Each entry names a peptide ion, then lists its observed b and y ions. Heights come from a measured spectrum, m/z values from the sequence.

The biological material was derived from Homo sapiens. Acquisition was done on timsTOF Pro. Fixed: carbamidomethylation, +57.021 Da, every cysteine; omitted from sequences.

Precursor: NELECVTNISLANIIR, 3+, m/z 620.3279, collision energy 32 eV
244.093;27 (b2)
288.203;16 (y2)
357.177;38 (b3)
401.287;33 (y3)
450.287;28 (y8^2)
486.219;19 (b4)
515.330;28 (y4)
586.367;100 (y5)
646.250;15 (b5)
699.451;34 (y6)
745.319;20 (b6)
786.483;58 (y7)
846.366;12 (b7)
899.567;22 (y8)
960.409;4 (b8)
1013.610;10 (y9)
1073.493;8 (b9)
1114.658;14 (y10)
1160.525;24 (b10)

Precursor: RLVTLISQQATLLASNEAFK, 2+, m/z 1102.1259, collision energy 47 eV
294.181;64 (y2)
365.218;54 (y3)
608.304;43 (y5)
695.336;25 (y6)
696.477;45 (b6)
766.373;100 (y7)
783.509;46 (b7)
879.457;13 (y8)
1093.589;100 (y10)
1110.663;11 (b10)

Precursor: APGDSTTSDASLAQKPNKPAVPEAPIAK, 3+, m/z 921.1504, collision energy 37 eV
341.146;82 (b4)
428.178;28 (b5)
428.287;69 (y4)
499.324;53 (y5)
630.273;31 (b7)
717.305;26 (b8)
725.419;70 (y7)
730.435;45 (y14^2)
794.464;97 (y15^2)
824.488;53 (y8)
832.332;47 (b9)
885.437;75 (b18^2)
990.401;26 (b11)
992.578;11 (y10)
1023.073;42 (y20^2)
1066.589;74 (y21^2)
1132.064;69 (b23^2)
1167.582;100 (b24^2)
1167.637;45 (y23^2)
1211.153;84 (y24^2)
1272.651;58 (b26^2)
1297.177;84 (y26^2)
1302.581;23 (b14)